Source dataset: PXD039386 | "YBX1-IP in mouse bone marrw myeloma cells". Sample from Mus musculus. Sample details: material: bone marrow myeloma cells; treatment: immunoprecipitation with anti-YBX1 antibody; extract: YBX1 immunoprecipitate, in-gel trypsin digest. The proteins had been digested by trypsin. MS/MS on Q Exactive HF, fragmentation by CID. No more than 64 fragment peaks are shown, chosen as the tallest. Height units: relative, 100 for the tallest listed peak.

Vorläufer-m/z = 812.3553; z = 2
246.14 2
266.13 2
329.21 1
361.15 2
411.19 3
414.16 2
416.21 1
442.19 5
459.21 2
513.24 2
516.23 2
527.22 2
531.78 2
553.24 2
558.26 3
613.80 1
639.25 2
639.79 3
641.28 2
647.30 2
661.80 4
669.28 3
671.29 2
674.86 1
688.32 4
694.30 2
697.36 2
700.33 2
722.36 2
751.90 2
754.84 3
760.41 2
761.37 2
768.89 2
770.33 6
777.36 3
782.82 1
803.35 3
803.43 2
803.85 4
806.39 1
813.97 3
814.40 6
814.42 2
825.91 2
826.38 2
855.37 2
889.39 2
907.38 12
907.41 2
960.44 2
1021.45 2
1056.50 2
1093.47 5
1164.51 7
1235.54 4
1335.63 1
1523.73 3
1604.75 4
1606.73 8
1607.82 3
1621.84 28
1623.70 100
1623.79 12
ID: DSVSAAWHTYDTDR (99%)
Modifications: none; Mass error: -0.0 ppm; Explained intensity: 53%; Backbone bonds with an ion: 8 of 13; Source protein: Reticulocalbin-3 (Rcn3, Q8BH97); Location: 116-129; Protein's organism: Mus musculus; Neutral mass: 1622.696 Da
Peak identities: 442.19 b5-H2O+, 513.24 b6-H2O+, 661.80 y11++, 669.28 y5+, 754.84 y13++, 770.33 y6+, 803.35 p-H2O++, 803.85 p-NH3++, 889.39 y7-H2O+, 907.38 y7+, 1093.47 y8+, 1164.51 y9+, 1235.54 y10+, 1623.70 p+